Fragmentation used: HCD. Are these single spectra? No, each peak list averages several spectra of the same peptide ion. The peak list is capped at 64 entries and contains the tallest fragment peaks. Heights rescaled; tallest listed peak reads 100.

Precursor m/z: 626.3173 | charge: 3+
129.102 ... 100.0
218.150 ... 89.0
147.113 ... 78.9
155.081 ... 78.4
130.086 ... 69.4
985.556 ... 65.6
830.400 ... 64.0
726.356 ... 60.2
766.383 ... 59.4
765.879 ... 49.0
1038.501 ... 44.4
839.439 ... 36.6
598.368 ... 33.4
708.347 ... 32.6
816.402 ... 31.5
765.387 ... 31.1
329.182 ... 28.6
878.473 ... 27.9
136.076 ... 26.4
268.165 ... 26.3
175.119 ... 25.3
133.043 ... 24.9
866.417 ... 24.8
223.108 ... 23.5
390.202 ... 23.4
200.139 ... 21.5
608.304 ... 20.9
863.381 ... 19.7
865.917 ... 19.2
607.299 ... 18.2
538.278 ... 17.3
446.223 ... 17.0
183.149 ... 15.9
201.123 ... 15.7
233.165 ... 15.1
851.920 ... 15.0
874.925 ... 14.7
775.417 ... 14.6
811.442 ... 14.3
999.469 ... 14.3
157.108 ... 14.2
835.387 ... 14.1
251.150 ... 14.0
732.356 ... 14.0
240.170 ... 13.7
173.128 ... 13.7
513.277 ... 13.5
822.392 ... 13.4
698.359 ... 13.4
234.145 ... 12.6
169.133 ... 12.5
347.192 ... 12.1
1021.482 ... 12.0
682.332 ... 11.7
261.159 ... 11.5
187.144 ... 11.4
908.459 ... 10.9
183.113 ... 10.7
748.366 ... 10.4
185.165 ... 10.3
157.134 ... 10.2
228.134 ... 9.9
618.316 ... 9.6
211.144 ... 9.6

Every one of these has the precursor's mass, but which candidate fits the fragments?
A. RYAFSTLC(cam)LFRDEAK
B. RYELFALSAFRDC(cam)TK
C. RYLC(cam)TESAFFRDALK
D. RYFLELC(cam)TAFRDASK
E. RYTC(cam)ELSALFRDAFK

A. The b and y ion matches total 14 for A, 2 for B, 2 for C, 4 for D and 3 for E.

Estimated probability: 99%
Explained peaks: 147.113 = y1, 218.150 = y2, 347.192 = y3, 618.316 = y5, 765.387 = y6, 878.473 = y7, 1038.501 = y8, 538.278 = b4, 726.356 = b6, 839.439 = b7, 999.469 = b8, 765.879 = b12²⁺, 830.400 = b13²⁺, 865.917 = b14²⁺, 129.102 = y1-H2O, 130.086 = y1-NH3, 200.139 = y2-H2O, 201.123 = y2-NH3, 329.182 = y3-H2O, 748.366 = y6-NH3, 1021.482 = y8-NH3, 851.920 = y14-H2O²⁺, 607.299 = b5-H2O, 698.359 = a6, 811.442 = a7, 233.165 = int. LF-CO, 261.159 = int. LF, 133.043 = immonium C(cam), 136.076 = immonium Y, 766.383 = b12²⁺+i, 866.417 = b14²⁺+i